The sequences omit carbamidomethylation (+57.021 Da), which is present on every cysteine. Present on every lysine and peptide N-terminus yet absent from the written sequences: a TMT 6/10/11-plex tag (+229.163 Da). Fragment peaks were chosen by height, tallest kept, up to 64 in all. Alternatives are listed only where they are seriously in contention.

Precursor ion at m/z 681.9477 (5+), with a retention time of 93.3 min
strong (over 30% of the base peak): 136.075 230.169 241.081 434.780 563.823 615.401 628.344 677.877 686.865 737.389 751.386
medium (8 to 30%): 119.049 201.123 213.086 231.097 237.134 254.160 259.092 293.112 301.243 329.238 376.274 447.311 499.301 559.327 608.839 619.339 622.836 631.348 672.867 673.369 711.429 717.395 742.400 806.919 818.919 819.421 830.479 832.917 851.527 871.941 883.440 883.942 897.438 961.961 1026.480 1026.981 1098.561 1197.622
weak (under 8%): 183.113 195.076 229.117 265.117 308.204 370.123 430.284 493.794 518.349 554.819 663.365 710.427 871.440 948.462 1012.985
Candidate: VTEGTIREEQEYEEEVEEEPRPAAK
How sure: 99%
Modified residues: only the fixed ones
Elemental formula: C140[13C]8H235N35[15N]2O54
Intensity explained: 80%
Bond coverage: 21 of 24
Protein match: Band 4.1-like protein 2 (EPB41L2, O43491)
Order not fixed by the main ion series: G4-T5, P20-R21
What each peak is:
- 136.075: Y immonium
- 201.123: int(EV-CO)
- 213.086: int(TE-H2O)
- 229.117: int(EV)
- 230.169: intact tag
- 231.097: int(TE)
- 241.081: int(EE-H2O)
- 254.160: int(PR)
- 259.092: int(EE)
- 265.117: int(EY-CO)
- 293.112: int(EY)
- 301.243: a(1)
- 308.204: y(4)^2+
- 329.238: b(1)
- 376.274: y(1)
- 430.284: b(2)
- 434.780: y(6)^2+
- 447.311: y(2)
- 493.794: b(7)^2+
- 499.301: y(7)^2+
- 518.349: y(3)
- 554.819: y(8)-H2O^2+
- 559.327: b(3)
- 563.823: y(8)^2+
- 615.401: y(4)
- 619.339: y(9)-H2O^2+
- 622.836: b(9)^2+
- 628.344: y(9)^2+
- 677.877: y(10)^2+
- 686.865: b(10)^2+
- 717.395: b(5)
- 742.400: y(11)^2+
- 751.386: b(11)^2+
- 806.919: y(12)^2+
- 830.479: b(6)
- 832.917: b(12)^2+
- 851.527: y(6)-NH3
- 871.440: y(13)^2+
- 871.941: y(13)^2+ 13C
- 897.438: b(13)^2+
- 961.961: b(14)^2+
- 1026.480: b(15)^2+
- 1026.981: b(15)^2+ 13C

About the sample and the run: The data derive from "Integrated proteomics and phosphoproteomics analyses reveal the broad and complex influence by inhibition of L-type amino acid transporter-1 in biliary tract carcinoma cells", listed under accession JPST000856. Organism of origin: Homo sapiens. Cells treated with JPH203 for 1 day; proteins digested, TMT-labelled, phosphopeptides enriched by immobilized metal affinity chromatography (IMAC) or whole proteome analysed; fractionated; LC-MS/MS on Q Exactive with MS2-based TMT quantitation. Conditions of this sample: strain: KKU-213; material: biliary tract cancer cells; extract: whole proteome. The proteins were cleaved with trypsin. The instrument used was Q Exactive.